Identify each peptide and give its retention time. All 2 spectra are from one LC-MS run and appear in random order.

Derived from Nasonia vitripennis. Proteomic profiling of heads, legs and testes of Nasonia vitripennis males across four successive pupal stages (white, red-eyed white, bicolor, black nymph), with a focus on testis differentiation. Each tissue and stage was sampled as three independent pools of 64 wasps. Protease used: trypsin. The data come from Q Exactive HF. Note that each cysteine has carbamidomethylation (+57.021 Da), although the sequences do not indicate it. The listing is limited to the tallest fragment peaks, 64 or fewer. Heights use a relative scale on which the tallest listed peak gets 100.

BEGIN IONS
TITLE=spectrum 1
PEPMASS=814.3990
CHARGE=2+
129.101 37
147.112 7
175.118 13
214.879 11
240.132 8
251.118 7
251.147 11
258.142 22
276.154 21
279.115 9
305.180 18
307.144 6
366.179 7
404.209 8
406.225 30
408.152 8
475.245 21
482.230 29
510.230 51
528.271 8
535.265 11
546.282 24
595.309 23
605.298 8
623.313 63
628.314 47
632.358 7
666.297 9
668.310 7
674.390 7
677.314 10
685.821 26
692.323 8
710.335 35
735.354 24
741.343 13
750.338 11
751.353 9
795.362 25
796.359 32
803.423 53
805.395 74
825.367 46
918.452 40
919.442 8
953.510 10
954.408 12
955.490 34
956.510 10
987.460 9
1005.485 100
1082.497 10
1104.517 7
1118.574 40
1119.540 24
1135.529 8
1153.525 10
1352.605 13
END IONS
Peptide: ASVDHLSN[Deamidated]EKAAQEK (confidence 99%)
Fragment annotation:
m/z 129.10: y1-H2O
m/z 147.11: y1
m/z 240.13: b3-H2O
m/z 251.15: HL internal
m/z 258.14: b3
m/z 276.15: y2
m/z 404.21: y3
m/z 475.25: y4
m/z 482.23: a5
m/z 510.23: b5
m/z 528.27: y5-H2O
m/z 546.28: y5
m/z 605.30: b6-H2O
m/z 623.31: b6
m/z 628.31: y11++
m/z 668.31: b13-NH3++
m/z 674.39: y6
m/z 677.31: y12-NH3++
m/z 685.82: y12++
m/z 692.32: b7-H2O
m/z 710.34: b7
m/z 735.35: y13++
m/z 741.34: b14++
m/z 803.42: y7
m/z 805.40: precursor-H2O++
m/z 825.37: b8
m/z 918.45: y8
m/z 954.41: b9
m/z 987.46: y9-H2O
m/z 1005.49: y9
m/z 1082.50: b10
m/z 1118.57: y10
m/z 1135.53: b11-H2O
m/z 1153.53: b11
RT (min): 17.9

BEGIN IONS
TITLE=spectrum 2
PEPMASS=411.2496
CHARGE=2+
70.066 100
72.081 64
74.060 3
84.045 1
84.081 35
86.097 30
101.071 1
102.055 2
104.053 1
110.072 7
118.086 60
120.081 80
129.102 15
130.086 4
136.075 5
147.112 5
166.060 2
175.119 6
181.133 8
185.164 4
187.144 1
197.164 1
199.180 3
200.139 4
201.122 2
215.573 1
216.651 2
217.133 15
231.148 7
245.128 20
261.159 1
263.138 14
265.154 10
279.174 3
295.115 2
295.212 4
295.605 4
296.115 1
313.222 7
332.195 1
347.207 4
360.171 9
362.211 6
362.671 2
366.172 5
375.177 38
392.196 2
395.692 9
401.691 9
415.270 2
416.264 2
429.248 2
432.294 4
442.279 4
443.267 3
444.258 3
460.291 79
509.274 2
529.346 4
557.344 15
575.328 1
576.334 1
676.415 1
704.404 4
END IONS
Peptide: KAIFPFV (confidence 90%)
Fragment annotation:
m/z 70.07: imm(P)
m/z 72.08: imm(V)
m/z 84.08: imm(K-NH3)
m/z 86.10: imm(L/I)
m/z 118.09: y1
m/z 120.08: imm(F)
m/z 200.14: b2
m/z 217.13: FP-CO internal
m/z 245.13: FP internal
m/z 261.16: IF internal
m/z 265.15: y2
m/z 279.17: b5++
m/z 295.21: b3-H2O
m/z 313.22: b3
m/z 332.20: AIF internal
m/z 392.20: FPF internal
m/z 429.25: AIFP internal
m/z 432.29: a4
m/z 442.28: b4-H2O
m/z 443.27: b4-NH3
m/z 460.29: b4
m/z 509.27: y4
m/z 529.35: a5
m/z 557.34: b5
m/z 676.42: a6
m/z 704.40: b6
RT (min): 77.0